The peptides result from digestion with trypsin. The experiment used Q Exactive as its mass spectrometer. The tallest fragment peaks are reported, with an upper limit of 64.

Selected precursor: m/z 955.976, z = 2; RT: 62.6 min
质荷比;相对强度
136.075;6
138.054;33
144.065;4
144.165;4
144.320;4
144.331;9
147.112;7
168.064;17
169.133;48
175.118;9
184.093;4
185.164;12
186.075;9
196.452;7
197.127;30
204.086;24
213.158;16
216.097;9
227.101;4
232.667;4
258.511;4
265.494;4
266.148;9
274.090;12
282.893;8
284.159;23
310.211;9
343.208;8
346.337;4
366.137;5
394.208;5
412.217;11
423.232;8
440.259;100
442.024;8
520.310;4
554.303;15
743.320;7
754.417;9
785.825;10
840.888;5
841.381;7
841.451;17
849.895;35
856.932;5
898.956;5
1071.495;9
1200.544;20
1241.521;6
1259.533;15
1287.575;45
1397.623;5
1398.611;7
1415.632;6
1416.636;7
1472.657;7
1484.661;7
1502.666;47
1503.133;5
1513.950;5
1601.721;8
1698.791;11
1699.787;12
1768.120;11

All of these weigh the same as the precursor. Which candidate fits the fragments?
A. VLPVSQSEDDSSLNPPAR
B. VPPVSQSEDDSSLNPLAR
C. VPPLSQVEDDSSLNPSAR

It is A, VLPVSQSEDDSSLNPPAR.

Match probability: 99%
Assigned peaks: y4+ 440.259, int. PV-CO 169.133, y14+ 1502.666, y12+ 1287.575, y16++ 849.895, int. PV 197.127, int. PVS 284.159, y11+ 1200.544, y8+ 841.451, b2+ 213.158, y5+ 554.303, y16+ 13C 1699.787, a2+ 185.164, y16+ 1698.791, int. PVSQ 412.217, int. PPA 266.148, y10+ 1071.495, y7+ 754.417, y1+ 175.118, int. SQ 216.097, b3+ 310.211, y15+ 1601.721, y3+ 343.208, y4-NH3+ 423.232, y13+ 13C 1416.636, y14-NH3++ 743.320, y13-NH3+ 1398.611, y16-NH3++ 841.381, y14-H2O+ 1484.661, y13+ 1415.632, y16-H2O++ 840.888, y13-H2O+ 1397.623